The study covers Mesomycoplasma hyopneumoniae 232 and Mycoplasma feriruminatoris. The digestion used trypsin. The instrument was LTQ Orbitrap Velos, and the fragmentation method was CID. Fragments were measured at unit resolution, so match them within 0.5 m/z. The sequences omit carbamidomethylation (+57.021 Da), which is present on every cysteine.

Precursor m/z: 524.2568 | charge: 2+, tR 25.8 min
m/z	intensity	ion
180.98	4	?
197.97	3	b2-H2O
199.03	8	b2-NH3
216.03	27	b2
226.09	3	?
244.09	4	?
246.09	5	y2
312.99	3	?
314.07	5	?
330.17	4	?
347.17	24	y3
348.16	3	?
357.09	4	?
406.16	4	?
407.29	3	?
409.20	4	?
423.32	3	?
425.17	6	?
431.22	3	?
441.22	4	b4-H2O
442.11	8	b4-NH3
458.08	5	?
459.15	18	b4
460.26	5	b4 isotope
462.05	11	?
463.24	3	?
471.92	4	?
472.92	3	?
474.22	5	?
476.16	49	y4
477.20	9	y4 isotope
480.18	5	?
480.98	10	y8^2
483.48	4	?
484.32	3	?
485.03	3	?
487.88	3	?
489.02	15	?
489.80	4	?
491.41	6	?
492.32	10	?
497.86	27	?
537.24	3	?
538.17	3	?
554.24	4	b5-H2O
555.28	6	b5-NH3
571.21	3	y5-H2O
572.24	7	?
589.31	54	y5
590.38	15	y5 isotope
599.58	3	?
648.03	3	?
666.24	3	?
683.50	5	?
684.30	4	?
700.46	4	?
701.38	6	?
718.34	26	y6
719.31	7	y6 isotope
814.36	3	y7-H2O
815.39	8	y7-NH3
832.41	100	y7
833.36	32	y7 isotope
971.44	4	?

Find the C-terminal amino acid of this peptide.
It is arginine (R).

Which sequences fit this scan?
1. SQNELETAR, 0.99

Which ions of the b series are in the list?
b2 and b4.

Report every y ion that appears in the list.
y2, y3, y4, y5, y6, y7 and y8.

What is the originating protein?
Chromosome partition protein Smc (p115, Q5ZZM9, Mesomycoplasma hyopneumoniae), residues 796 to 804.

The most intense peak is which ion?
The peak at m/z 832.41 belongs to y7, i.e. the last 7 residues (NELETAR), charge 1+.